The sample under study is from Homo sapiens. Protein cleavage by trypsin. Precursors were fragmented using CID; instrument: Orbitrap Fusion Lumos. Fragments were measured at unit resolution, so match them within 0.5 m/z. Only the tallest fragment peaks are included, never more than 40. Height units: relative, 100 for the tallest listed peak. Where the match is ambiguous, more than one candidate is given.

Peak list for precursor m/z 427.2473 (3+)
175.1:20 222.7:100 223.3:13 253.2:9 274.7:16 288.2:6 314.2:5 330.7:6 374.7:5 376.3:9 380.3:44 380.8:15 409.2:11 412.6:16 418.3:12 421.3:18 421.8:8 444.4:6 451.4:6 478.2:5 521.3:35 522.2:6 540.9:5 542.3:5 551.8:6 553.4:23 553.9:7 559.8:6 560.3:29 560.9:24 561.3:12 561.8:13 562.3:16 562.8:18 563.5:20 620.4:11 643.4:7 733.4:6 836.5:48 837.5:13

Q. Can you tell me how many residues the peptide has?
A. Residues: 8.

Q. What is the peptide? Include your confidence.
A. (+304.21)-SEVTDLRR [99%]

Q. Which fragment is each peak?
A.
y_1	175.1
y_3	444.4
y_3++	222.7
y_5++	330.7
y_6++	380.3
b_2	521.3
b_3	620.4
b_5	836.5
b_7++	553.4
y_2-NH3	314.2
y_4-NH3	542.3
y_5-NH3	643.4
p-H2O+++	421.3
b_2 isotope	522.2
b_5 isotope	837.5